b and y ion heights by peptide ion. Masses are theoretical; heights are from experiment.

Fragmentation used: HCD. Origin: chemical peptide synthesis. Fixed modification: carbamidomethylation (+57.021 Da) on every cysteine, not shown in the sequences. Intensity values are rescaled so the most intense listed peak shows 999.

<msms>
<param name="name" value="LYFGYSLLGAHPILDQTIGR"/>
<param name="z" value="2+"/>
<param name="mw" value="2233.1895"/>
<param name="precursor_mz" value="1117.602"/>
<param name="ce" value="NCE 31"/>
<productMz>175.119 232.140 277.155 446.272 575.322 689.358 752.436 802.442 905.994 979.528 1012.579 1085.567 1149.637 1220.675 1222.625 1277.696 1390.780 1503.864 1590.896</productMz>
<ab>70 60 170 100 120 80 120 70 80 130 999 80 420 140 160 759 300 100 150</ab>
<ann>"y1" "y2" "b2" "y4" "y10²⁺" "y6" "y14²⁺" "y7" "y17²⁺" "y18²⁺" "y9" "b10" "y10" "y11" "b11" "y12" "y13" "y14" "y15"</ann>
</msms>

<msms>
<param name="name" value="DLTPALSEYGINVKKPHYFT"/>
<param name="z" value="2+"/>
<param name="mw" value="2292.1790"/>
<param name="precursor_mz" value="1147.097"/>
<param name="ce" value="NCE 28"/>
<productMz>229.118 330.166 498.256 567.256 611.340 664.309 698.372 792.404 841.930 898.473 920.499 932.502 982.517 990.478 1014.033 1019.567 1033.041 1047.499 1087.568 1089.583 1133.610 1160.583 1303.716 1466.779</productMz>
<ab>150 117 133 50 83 250 50 150 67 83 100 83 999 50 117 67 216 33 166 117 100 33 100 33</ab>
<ann>"b2" "b3" "b5" "y4" "b6" "y5" "b7" "y6" "y14²⁺" "y15²⁺" "y7" "b17²⁺" "y17²⁺" "b9" "b18²⁺" "y8" "y18²⁺" "b10" "b19²⁺" "y19²⁺" "y9" "b11" "y11" "y12"</ann>
</msms>

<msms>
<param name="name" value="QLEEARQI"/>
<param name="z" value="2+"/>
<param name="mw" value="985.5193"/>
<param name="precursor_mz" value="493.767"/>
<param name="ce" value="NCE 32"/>
<productMz>132.102 242.150 260.160 364.190 371.193 416.262 428.220 487.299 616.341 727.373 745.384 858.468</productMz>
<ab>50 110 20 30 30 160 330 569 589 220 999 140</ab>
<ann>"y1" "b2" "y2" "b6²⁺" "b3" "y3" "b7²⁺" "y4" "y5" "b6" "y6" "y7"</ann>
</msms>

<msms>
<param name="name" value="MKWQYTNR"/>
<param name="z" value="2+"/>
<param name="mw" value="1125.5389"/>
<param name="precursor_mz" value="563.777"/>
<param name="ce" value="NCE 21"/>
<productMz>175.119 260.143 289.162 390.210 434.209 446.222 498.257 553.273 574.281 681.331 737.344 867.411 952.435 995.506</productMz>
<ab>30 450 20 60 70 140 190 190 50 260 30 999 20 30</ab>
<ann>"y1" "b2" "y2" "y3" "y6²⁺" "b3" "y7²⁺" "y4" "b4" "y5" "b5" "y6" "b7" "y7"</ann>
</msms>

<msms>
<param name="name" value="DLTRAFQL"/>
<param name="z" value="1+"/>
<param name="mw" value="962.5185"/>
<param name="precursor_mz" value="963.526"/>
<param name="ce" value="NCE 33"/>
<productMz>229.118 260.160 330.166 407.229 478.266 486.267 557.304 634.367 704.373 735.415 832.431 848.499</productMz>
<ab>100 50 50 40 30 210 70 40 90 170 180 999</ab>
<ann>"b2" "y2" "b3" "y3" "y4" "b4" "b5" "y5" "b6" "y6" "b7" "y7"</ann>
</msms>